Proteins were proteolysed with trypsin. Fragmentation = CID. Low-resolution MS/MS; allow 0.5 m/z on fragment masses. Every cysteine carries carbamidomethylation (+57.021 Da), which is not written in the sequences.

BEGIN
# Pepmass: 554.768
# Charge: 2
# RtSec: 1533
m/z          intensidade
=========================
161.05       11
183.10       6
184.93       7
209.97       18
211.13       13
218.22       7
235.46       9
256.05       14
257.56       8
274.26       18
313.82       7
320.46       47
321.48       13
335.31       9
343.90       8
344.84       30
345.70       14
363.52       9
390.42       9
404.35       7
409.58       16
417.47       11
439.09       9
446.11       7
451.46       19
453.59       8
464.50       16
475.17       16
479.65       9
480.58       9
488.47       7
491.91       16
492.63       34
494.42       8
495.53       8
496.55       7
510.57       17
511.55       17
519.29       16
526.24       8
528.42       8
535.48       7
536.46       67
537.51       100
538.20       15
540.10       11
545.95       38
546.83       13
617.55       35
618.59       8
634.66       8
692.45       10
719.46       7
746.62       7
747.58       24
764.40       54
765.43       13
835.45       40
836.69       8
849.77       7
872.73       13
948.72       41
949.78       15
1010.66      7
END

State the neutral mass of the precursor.
1107.521 Da, obtained as 2 × (m/z − 1.00728).

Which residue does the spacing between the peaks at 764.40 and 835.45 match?
The gap equals 71.05 and corresponds to alanine (A), which has a residue mass of 71.04.

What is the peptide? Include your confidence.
{"DSSQQAFALAA": "98%"}

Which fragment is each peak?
[(161.05, "y2"), (274.26, "y3"), (492.63, "y5"), (528.42, "b5-18"), (545.95, "p-18^2"), (617.55, "b6"), (618.59, "b6 M+1"), (764.40, "b7"), (765.43, "b7 M+1"), (835.45, "b8"), (948.72, "b9"), (949.78, "b9 M+1")]

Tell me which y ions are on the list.
y2, y3 and y5.

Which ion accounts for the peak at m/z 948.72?
The ion at m/z 948.72 is b9, corresponding to the first 9 residues (DSSQQAFAL), charge 1+.

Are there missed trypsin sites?
Zero missed sites.

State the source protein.
Proteolysis tag peptide encoded by tmRNA Strep_coeli_A32 (tmRNA Strep_coeli_A32, V6BX33), residues 6 to 16.